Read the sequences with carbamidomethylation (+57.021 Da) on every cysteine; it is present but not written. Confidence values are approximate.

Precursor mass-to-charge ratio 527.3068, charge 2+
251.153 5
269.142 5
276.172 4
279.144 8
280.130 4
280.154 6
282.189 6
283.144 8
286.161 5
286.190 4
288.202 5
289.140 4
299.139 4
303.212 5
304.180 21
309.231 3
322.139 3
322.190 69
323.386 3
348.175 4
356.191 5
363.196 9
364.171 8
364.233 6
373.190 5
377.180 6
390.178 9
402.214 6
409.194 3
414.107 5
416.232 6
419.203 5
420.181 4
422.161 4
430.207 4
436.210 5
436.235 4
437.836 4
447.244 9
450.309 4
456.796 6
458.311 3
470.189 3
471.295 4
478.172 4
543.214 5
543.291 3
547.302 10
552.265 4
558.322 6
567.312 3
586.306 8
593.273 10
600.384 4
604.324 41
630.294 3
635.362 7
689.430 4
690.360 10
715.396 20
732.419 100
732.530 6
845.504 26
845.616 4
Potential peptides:
1) AHLPANFRK (98%)
Mods: none
Formula: C48H76N16O11
Calculated monoisotopic mass: 1052.5879 Da
Error: +10.5 ppm
Intensity explained: 53%
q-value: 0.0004
Observed mass: 1052.599 Da
Identified fragments: {"251.15": "internal HL", "286.19": "y2-NH3", "303.21": "y2", "304.18": "b3-H2O", "322.19": "b3", "547.30": "y4-NH3", "604.32": "b6", "635.36": "y5", "715.40": "y6-NH3", "732.42": "y6", "845.50": "y7"}

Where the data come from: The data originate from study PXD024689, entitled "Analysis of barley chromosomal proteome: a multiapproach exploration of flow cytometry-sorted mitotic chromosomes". Species of origin: Hordeum vulgare. The sample: strain: Morex. Digest: trypsin. Mass spectrometer used: maXis.